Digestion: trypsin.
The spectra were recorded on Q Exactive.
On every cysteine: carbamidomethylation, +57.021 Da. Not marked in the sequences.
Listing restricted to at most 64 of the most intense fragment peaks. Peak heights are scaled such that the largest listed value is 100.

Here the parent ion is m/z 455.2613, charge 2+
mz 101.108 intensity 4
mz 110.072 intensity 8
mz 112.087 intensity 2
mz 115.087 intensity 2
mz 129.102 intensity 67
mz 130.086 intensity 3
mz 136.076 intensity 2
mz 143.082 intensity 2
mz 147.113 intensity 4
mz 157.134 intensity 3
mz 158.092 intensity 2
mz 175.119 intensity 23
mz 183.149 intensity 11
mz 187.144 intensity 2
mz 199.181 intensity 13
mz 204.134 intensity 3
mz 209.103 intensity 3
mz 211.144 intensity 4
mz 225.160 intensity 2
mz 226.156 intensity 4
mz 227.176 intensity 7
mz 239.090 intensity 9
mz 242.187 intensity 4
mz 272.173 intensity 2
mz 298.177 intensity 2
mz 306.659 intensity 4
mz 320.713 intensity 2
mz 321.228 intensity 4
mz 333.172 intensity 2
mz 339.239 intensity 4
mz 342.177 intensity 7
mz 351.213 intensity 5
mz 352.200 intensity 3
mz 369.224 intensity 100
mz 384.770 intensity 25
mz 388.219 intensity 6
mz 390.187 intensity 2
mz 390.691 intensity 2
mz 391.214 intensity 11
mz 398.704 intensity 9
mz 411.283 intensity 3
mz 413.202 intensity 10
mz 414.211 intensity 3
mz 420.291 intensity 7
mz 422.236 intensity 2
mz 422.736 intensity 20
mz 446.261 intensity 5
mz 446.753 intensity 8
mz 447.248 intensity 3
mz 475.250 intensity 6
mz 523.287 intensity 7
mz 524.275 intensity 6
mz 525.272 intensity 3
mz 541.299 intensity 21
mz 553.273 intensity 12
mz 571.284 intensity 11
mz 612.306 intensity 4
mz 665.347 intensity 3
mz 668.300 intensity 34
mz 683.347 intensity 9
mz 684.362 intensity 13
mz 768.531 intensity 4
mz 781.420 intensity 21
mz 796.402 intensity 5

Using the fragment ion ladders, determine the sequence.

Precursor at m/z 455.2613 and 2+, hence neutral mass 908.508 Da.

y ladder, starting at 19.018 for water plus a proton, read from the C-terminus:
y1 175.119: +156.101 = R
y2 272.173: +97.054 = P
y3 369.224: +97.051 = P
y5 571.284: +202.060 = maybe A + M, or D + S; order not shown
y6 684.362: +113.078 = L/I
y7 781.420: +97.058 = P
From the last y ion to the whole peptide (MH+): 128.10 = K

Start at 1.007 (a proton) and follow the b series from the N-terminus:
b2 226.156: +225.149 = maybe K + P; order not shown
b3 339.239: +113.083 = L/I
b5 541.299: +202.060 = maybe A + M, or D + S; order not shown
Subtracting water and the last b ion from MH+: 350.21 = a gap that this step does not resolve

These steps get as far as KPL[gap 202.060]PPR, leaving the gaps open. Read L as L or I.

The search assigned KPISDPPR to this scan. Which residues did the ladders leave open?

202.060: SD, 202.059 by calculation
Calculated mass 908.508 Da; observed 908.508 Da.

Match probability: 0.99
Peaks accounted for: y3 (369.224), y1 (175.119), y7 (781.420), b5 (541.299), y6 (684.362), y5-18 (553.273), int(PI-28) (183.149), y7^2 (391.214), y5 (571.284), int(PISD) (413.202), precursor-17^2 (446.753), b5-18 (523.287), b5-17 (524.275), y3-18 (351.213), precursor-18^2 (446.261), int(PI) (211.144), b3-18 (321.228), b3 (339.239), a1 (101.108), b2 (226.156), y3-17 (352.200), immonium R-17 (112.087), int(PIS) (298.177), y1-17 (158.092), y2 (272.173)